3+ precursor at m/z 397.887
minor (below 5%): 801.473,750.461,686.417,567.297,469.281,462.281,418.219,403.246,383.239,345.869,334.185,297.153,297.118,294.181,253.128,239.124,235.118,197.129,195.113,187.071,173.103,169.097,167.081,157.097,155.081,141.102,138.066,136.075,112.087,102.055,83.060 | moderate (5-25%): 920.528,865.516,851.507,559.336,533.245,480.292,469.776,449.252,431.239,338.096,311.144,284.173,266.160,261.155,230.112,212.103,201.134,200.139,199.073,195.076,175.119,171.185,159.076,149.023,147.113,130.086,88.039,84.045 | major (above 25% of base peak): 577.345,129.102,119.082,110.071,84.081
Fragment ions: 147.113 -> y(1), 284.173 -> y(2), 383.239 -> y(3), 480.292 -> y(4), 577.345 -> y(5), 230.112 -> b(2), 129.102 -> y(1)-H2O, 130.086 -> y(1)-NH3, 266.160 -> y(2)-H2O, 462.281 -> y(4)-H2O, 212.103 -> b(2)-H2O, 294.181 -> internal PPV, 334.185 -> internal PVH, 431.239 -> internal PPVH, 84.045 -> imm. Q-NH3, 84.081 -> imm. K-NH3, 88.039 -> imm. D, 110.071 -> imm. H
Candidate: TQADAKPPVHK
Probability: 99%
PTMs: none; Molecular formula: C52H86N16O16; Matched intensity: 57%; Backbone bonds with an ion: 6 of 10; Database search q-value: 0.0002; Measured neutral mass: 1190.639 Da; Order taken from the database: T1-Q2, A3-K6

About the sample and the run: The sample is from Schistosoma mansoni. Sample conditions: material: male posterior third (back end); time: adult, 45 days after mouse infection; sex: male. Enzyme: trypsin.